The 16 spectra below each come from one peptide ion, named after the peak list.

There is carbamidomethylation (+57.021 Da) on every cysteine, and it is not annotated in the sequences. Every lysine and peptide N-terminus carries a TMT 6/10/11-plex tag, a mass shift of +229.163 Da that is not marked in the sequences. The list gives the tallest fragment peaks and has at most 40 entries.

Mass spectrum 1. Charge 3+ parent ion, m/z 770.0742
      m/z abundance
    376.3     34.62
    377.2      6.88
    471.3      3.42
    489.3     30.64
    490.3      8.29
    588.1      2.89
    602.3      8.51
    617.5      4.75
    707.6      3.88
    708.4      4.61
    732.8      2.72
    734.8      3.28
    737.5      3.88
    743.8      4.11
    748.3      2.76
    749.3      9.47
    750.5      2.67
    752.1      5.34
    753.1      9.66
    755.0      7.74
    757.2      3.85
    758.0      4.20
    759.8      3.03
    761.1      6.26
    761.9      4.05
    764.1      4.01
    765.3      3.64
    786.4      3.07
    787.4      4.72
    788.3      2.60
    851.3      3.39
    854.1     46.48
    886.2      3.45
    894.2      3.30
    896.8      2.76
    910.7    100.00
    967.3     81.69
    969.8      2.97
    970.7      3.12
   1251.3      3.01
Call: DSGVGAGIDSYYEYLLK
Conf.: almost certain
Next best: none found
Explained intensity: 74%
Residues the ladder does not order: D1-V4, G5-I8, D9-Y11, E13-Y14
Matched peaks: 376.3 [y1], 489.3 [y2], 602.3 [y3], 894.2 [y5], 588.1 [b4], 886.2 [b8], 1251.3 [b11], 854.1 [b14(2+)], 967.3 [b16(2+)], 748.3 [y4-NH3], 910.7 [y14(2+) or b15(2+)], 377.2 [y1 isotope], 490.3 [y2 isotope]

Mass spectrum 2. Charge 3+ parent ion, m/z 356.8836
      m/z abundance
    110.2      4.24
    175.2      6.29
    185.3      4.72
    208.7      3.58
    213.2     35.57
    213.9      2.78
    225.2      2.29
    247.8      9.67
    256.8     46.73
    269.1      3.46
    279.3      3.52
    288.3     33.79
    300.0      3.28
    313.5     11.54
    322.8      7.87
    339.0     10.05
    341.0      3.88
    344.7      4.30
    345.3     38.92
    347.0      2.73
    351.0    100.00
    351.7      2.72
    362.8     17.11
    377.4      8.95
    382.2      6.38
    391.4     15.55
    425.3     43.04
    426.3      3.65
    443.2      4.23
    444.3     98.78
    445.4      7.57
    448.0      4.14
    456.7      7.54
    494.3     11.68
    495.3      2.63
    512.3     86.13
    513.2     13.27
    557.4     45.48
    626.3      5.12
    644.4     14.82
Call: DVLSHLR
Conf.: almost certain
Next best: none found
Explained intensity: 88%
Residues the ladder does not order: none
Matched peaks: 175.2 [y1], 288.3 [y2], 425.3 [y3], 213.2 [y3(2+)], 512.3 [y4], 256.8 [y4(2+)], 313.5 [y5(2+)], 362.8 [y6(2+)], 345.3 [b1], 444.3 [b2], 557.4 [b3], 644.4 [b4], 322.8 [b4(2+)], 391.4 [b5(2+)], 448.0 [b6(2+)], 494.3 [y4-H2O], 247.8 [y4-H2O(2+)], 351.0 [parent-H2O(3+)], 110.2 [Imm-H], 445.4 [b2 isotope], 513.2 [y4 isotope]

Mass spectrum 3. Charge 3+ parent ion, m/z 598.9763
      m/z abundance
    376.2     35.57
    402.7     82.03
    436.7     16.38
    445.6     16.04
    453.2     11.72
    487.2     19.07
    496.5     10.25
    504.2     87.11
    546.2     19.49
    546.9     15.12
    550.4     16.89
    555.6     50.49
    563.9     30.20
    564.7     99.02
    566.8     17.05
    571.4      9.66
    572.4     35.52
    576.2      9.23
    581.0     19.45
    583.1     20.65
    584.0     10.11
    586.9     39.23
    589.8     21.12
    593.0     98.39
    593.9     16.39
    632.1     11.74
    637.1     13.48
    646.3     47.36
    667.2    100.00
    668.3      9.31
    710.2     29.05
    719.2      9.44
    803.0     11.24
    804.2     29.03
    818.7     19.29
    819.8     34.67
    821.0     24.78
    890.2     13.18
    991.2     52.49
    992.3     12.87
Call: GGGGGSSNSTHYQK
Conf.: highly likely
Next best: none found
Explained intensity: 66%
Residues the ladder does not order: G1-N8
Matched peaks: 376.2 [y1], 504.2 [y2], 667.2 [y3], 804.2 [y4], 453.2 [y5(2+)], 803.0 [b8], 890.2 [b9], 445.6 [b9(2+)], 991.2 [b10], 564.7 [b11(2+)], 646.3 [b12(2+)], 710.2 [b13(2+)], 436.7 [b9-H2O(2+)], 555.6 [b11-H2O(2+)], 637.1 [b12-H2O(2+)], 402.7 [y4(2+) or b8(2+)], 496.5 [b10(2+) or y6(2+)], 593.0 [parent-H2O(3+)], 668.3 [y3 isotope]

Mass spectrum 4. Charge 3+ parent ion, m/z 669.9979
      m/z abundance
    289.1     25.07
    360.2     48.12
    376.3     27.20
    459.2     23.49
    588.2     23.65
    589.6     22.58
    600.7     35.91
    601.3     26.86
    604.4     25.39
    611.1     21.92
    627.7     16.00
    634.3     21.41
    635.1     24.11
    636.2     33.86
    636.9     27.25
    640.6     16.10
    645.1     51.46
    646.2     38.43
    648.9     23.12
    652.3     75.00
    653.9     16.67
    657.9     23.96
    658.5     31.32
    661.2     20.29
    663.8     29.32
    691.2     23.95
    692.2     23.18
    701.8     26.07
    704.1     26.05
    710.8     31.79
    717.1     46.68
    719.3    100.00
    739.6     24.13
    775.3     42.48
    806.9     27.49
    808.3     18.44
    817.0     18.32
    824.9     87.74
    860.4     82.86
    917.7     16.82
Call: VGWFPSDCLEEVANR
Conf.: highly likely
Next best: none found
Explained intensity: 47%
Residues the ladder does not order: V1-F4, P5-C8
Matched peaks: 289.1 [y2], 360.2 [y3], 459.2 [y4], 588.2 [y5], 717.1 [y6], 645.1 [y11(2+)], 589.6 [b8(2+)], 710.8 [b10(2+)], 775.3 [b11(2+)], 824.9 [b12(2+)], 860.4 [b13(2+)], 917.7 [b14(2+)], 701.8 [b10-H2O(2+)], 719.3 [b4 or y12(2+)]

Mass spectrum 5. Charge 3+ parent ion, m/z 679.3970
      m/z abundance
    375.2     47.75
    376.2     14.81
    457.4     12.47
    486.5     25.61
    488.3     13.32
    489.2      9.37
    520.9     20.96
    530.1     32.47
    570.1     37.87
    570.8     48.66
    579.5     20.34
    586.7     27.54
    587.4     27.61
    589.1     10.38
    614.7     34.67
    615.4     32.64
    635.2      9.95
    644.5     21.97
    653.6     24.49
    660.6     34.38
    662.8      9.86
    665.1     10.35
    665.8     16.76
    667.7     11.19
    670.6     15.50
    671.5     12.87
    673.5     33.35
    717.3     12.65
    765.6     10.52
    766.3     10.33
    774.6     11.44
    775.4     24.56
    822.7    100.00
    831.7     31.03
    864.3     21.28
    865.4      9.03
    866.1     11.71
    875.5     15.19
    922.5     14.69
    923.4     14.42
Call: LTTLSWQLFQTLSLR
Conf.: highly likely
Next best: none found
Explained intensity: 37%
Residues the ladder does not order: L1-Q7, L8-F9, Q10-T11, S13-R15
Matched peaks: 375.2 [y3], 488.3 [y4], 717.3 [y6], 530.1 [b7(2+)], 660.6 [b9(2+)], 831.7 [b12(2+)], 822.7 [b12-H2O(2+)], 866.1 [b13-H2O(2+)], 673.5 [parent-H2O(3+)], 376.2 [y3 isotope]

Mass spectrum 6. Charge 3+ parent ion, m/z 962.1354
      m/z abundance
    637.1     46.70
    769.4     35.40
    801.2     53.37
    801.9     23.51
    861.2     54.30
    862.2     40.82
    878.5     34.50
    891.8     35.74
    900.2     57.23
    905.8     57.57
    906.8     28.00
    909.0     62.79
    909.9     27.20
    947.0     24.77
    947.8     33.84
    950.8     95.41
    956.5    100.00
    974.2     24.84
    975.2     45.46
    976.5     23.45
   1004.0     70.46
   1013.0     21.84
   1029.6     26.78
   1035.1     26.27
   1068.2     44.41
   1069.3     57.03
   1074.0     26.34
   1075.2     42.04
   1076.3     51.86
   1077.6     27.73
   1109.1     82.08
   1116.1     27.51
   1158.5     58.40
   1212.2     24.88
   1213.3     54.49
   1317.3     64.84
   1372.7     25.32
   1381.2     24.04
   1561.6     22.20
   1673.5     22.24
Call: FMFNIADGGFTELHTLWQNEER
Conf.: highly likely
Next best: none found
Explained intensity: 24%
Residues the ladder does not order: F1-D7, G8-L13, W17-R22
Matched peaks: 861.2 [y6], 974.2 [y7], 1075.2 [y8], 1212.2 [y9], 909.0 [y15(2+)], 1068.2 [b7], 905.8 [b14(2+)], 637.1 [b3-H2O], 947.0 [b15-H2O(2+)], 769.4 [b4 or y12-H2O(2+)]

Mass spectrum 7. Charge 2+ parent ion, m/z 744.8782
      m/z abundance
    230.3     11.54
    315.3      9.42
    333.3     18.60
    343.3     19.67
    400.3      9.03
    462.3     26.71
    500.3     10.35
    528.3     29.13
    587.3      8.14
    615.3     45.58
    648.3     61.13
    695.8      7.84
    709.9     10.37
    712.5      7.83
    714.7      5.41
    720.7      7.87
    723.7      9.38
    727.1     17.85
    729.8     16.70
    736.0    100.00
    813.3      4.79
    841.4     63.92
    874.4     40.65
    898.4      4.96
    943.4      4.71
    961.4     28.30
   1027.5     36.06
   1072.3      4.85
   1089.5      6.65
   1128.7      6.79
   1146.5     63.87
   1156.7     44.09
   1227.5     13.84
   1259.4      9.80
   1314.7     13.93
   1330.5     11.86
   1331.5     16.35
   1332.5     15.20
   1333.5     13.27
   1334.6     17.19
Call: LGQSPEGEEASR
Conf.: almost certain
Next best: none found
Explained intensity: 79%
Residues the ladder does not order: none
Matched peaks: 333.3 [y3], 462.3 [y4], 648.3 [y6], 874.4 [y8], 961.4 [y9], 1089.5 [y10], 1146.5 [y11], 343.3 [b1], 400.3 [b2], 528.3 [b3], 615.3 [b4], 712.5 [b5], 841.4 [b6], 898.4 [b7], 1027.5 [b8], 1156.7 [b9], 1227.5 [b10], 1314.7 [b11], 943.4 [y9-H2O], 315.3 [a1], 500.3 [a3], 587.3 [a4], 813.3 [a6], 736.0 [parent-H2O(2+)]

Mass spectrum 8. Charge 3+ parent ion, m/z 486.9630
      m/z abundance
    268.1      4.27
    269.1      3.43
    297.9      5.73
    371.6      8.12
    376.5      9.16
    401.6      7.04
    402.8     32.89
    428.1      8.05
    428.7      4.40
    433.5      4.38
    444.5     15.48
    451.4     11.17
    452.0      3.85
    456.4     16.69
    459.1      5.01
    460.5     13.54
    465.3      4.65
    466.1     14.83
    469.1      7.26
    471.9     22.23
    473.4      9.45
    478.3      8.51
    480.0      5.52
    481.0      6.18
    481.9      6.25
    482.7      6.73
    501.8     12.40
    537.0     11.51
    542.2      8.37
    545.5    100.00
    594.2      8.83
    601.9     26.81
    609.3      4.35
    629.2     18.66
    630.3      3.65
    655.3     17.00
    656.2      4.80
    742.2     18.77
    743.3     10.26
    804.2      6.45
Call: LQALPIGPGAHR
Conf.: highly likely
Next best: none found
Explained intensity: 20%
Residues the ladder does not order: L1-A3, P5-I6, P8-R12
Matched peaks: 537.0 [y5], 594.2 [y6], 804.2 [y8], 402.8 [y8(2+)], 459.1 [y9(2+)], 542.2 [b3], 655.3 [b4], 481.0 [parent-H2O(3+)], 656.2 [b4 isotope]

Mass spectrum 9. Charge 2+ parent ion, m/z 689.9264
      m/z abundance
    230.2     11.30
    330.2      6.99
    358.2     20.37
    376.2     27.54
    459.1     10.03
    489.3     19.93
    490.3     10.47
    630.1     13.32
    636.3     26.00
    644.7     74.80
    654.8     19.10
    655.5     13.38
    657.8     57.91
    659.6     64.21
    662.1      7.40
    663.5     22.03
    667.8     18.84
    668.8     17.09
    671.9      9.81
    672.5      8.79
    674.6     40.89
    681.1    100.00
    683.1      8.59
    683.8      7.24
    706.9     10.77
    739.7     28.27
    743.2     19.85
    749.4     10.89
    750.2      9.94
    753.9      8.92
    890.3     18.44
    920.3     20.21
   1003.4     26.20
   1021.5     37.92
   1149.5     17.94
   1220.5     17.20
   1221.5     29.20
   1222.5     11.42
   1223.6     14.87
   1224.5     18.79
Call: QTGNIFLK
Conf.: almost certain
Next best: none found
Explained intensity: 39%
Residues the ladder does not order: G3-N4
Matched peaks: 376.2 [y1], 489.3 [y2], 636.3 [y3], 749.4 [y4], 920.3 [y6], 1021.5 [y7], 358.2 [b1], 459.1 [b2], 630.1 [b4], 743.2 [b5], 890.3 [b6], 1003.4 [b7], 330.2 [a1], 681.1 [parent-H2O(2+)]

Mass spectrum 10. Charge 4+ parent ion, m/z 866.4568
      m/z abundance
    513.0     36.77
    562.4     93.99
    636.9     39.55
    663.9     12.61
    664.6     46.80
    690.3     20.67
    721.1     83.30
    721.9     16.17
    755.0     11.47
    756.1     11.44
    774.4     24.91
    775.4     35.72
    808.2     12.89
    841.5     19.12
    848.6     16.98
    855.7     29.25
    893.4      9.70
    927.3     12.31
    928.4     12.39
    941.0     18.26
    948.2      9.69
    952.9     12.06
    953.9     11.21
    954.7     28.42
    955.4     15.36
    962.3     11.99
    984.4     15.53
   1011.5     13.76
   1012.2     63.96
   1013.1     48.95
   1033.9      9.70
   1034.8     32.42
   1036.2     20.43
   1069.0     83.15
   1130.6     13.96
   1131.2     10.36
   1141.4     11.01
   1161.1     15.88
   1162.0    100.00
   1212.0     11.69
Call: EVPAESVTVWIDPLDATQEYTEDLRK
Conf.: highly likely
Next best: none found
Explained intensity: 39%
Residues the ladder does not order: E1-V7, T8-V9, P13-D15, A16-K26
Matched peaks: 954.7 [y14(2+)], 636.9 [y14(3+)], 1012.2 [y15(2+)], 1069.0 [y16(2+)], 1162.0 [y17(2+)], 841.5 [y19(3+)], 721.1 [b11(2+)], 941.0 [b15(2+)]

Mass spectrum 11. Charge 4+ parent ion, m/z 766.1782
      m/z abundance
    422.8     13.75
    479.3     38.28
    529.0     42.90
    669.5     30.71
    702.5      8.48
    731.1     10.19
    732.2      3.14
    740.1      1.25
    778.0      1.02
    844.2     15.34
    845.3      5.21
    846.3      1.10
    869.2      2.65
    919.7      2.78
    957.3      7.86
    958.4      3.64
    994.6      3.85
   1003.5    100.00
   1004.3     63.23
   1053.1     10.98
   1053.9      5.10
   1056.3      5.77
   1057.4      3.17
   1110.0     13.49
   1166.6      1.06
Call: EDGSIIIVPATQTAIVQLLQGEHMLR
Conf.: highly likely
Next best: none found
Explained intensity: 81%
Residues the ladder does not order: E1-I5, P9-T11, Q12-R26
Matched peaks: 869.2 [y15(2+)], 1003.5 [y18(2+)], 669.5 [y18(3+)], 1053.1 [y19(2+)], 702.5 [y19(3+)], 1110.0 [y20(2+)], 731.1 [b5], 844.2 [b6], 422.8 [b6(2+)], 957.3 [b7], 479.3 [b7(2+)], 1056.3 [b8], 529.0 [b8(2+)], 994.6 [y18-H2O(2+)], 732.2 [b5 isotope], 845.3 [b6 isotope], 958.4 [b7 isotope], 1057.4 [b8 isotope]

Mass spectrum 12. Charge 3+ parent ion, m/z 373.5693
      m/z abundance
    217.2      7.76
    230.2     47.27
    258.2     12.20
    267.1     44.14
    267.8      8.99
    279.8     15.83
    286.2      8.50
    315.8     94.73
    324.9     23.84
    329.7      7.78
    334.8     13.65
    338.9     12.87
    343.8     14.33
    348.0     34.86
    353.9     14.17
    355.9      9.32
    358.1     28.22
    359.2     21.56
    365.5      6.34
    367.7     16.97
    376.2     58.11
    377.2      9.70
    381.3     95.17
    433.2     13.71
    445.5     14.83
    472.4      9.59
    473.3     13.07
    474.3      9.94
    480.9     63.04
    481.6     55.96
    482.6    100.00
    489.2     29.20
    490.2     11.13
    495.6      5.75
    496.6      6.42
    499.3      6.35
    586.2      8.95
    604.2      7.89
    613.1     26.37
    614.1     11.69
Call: TALNGGK
Conf.: highly likely
Next best: none found
Explained intensity: 16%
Residues the ladder does not order: T1-L3, N4-G5
Matched peaks: 376.2 [y1], 433.2 [y2], 217.2 [y2(2+)], 604.2 [y4], 343.8 [b5(2+)], 472.4 [y3-H2O], 473.3 [y3-NH3], 334.8 [b5-H2O(2+)], 367.7 [parent-H2O(3+)], 377.2 [y1 isotope]

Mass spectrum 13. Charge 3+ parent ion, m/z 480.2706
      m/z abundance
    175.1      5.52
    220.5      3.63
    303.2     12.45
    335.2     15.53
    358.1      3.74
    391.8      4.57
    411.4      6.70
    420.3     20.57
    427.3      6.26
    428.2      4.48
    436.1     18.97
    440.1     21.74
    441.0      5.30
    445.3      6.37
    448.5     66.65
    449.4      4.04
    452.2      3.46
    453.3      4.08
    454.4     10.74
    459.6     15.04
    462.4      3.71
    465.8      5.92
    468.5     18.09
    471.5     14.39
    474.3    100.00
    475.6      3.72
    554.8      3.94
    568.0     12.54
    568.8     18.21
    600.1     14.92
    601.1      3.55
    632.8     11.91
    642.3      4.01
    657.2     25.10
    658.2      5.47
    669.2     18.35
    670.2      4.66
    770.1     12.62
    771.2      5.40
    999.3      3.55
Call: QIEGLTQHQR
Conf.: almost certain
Next best: none found
Explained intensity: 68%
Residues the ladder does not order: I2-E3
Matched peaks: 175.1 [y1], 303.2 [y2], 440.1 [y3], 220.5 [y3(2+)], 568.0 [y4], 669.2 [y5], 335.2 [y5(2+)], 391.8 [y6(2+)], 420.3 [y7(2+)], 358.1 [b1], 600.1 [b3], 657.2 [b4], 770.1 [b5], 436.1 [b6(2+)], 999.3 [b7], 568.8 [b8(2+)], 632.8 [b9(2+)], 475.6 [y8-H2O(2+)], 453.3 [b2-H2O], 427.3 [b6-H2O(2+)], 474.3 [parent-H2O(3+)], 441.0 [y3 isotope], 601.1 [b3 isotope], 658.2 [b4 isotope], 670.2 [y5 isotope], 771.2 [b5 isotope]

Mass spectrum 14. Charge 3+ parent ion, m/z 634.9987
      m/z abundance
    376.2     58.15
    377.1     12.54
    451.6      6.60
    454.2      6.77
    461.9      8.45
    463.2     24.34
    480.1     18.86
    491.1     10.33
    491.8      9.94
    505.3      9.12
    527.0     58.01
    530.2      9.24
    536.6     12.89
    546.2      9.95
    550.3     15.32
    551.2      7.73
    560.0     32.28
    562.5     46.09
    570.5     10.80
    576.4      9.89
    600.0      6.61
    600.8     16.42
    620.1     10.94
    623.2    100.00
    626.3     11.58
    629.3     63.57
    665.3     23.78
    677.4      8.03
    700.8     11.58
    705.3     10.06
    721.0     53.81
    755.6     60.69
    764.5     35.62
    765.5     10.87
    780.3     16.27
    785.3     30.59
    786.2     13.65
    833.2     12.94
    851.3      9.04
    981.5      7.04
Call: GGDAPSAPVAADDSSK
Conf.: almost certain
Next best: none found
Explained intensity: 61%
Residues the ladder does not order: G1-A4, P5-A7, P8-V9
Matched peaks: 376.2 [y1], 463.2 [y2], 550.3 [y3], 665.3 [y4], 780.3 [y5], 851.3 [y6], 461.9 [y7(2+)], 560.0 [y9(2+)], 530.2 [b4], 785.3 [b7], 981.5 [b9], 491.1 [b9(2+)], 527.0 [b10(2+)], 562.5 [b11(2+)], 620.1 [b12(2+)], 677.4 [b13(2+)], 721.0 [b14(2+)], 764.5 [b15(2+)], 629.3 [parent-H2O(3+)], 377.1 [y1 isotope], 786.2 [b7 isotope]

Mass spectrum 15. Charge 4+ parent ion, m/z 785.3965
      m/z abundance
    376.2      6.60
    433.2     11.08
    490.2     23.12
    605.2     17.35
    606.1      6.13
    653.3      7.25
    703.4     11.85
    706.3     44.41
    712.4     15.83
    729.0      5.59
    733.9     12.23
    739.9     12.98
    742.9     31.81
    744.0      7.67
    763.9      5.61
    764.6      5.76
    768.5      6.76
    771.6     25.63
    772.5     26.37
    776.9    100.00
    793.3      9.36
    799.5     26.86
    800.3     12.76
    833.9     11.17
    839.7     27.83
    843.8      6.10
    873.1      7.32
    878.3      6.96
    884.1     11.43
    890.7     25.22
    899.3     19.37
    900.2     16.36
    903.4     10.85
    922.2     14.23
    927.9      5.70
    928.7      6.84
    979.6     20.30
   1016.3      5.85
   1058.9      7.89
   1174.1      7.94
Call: QNHYQELNDILSLGNFTESTDGGK
Conf.: almost certain
Next best: none found
Explained intensity: 44%
Residues the ladder does not order: Q1-Y4, Q5-I10, S12-L13, G14-F16
Matched peaks: 376.2 [y1], 433.2 [y2], 490.2 [y3], 605.2 [y4], 706.3 [y5], 793.3 [y6], 922.2 [y7], 771.6 [y13(2+)], 772.5 [b4], 742.9 [b10(2+)], 799.5 [b11(2+)], 899.3 [b13(2+)], 1058.9 [b16(2+)], 833.9 [b12-H2O(2+)], 606.1 [y4 isotope]

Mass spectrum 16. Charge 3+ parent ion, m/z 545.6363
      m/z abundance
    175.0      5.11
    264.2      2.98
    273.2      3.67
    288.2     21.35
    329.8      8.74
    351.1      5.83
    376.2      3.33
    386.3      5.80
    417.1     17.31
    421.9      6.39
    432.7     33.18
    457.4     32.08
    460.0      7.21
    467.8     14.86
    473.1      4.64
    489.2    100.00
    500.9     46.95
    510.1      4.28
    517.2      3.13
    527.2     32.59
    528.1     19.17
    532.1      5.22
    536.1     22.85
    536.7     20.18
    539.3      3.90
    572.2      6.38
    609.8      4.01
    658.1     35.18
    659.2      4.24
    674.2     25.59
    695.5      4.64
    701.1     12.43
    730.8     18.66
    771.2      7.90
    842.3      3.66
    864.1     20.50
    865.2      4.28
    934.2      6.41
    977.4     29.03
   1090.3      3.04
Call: ENVEYLIQELR
Conf.: almost certain
Next best: none found
Explained intensity: 68%
Residues the ladder does not order: E1-N2
Matched peaks: 175.0 [y1], 288.2 [y2], 417.1 [y3], 273.2 [y4(2+)], 658.1 [y5], 329.8 [y5(2+)], 771.2 [y6], 386.3 [y6(2+)], 934.2 [y7], 467.8 [y7(2+)], 532.1 [y8(2+)], 473.1 [b2], 572.2 [b3], 701.1 [b4], 864.1 [b5], 432.7 [b5(2+)], 977.4 [b6], 489.2 [b6(2+)], 1090.3 [b7], 609.8 [b8(2+)], 674.2 [b9(2+)], 730.8 [b10(2+)], 536.7 [b7-H2O(2+)], 659.2 [y5 isotope], 865.2 [b5 isotope]

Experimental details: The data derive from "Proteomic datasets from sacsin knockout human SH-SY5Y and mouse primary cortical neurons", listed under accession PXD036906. Sample source (organism): Mus musculus. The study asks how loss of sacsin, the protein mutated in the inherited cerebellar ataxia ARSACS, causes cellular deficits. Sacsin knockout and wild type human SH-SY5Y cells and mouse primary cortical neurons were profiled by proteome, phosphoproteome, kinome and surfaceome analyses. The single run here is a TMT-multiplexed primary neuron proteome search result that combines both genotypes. The peptides come from proteins digested with trypsin. The peptide ions were fragmented by CID. Fragment m/z values are accurate only to about 0.5.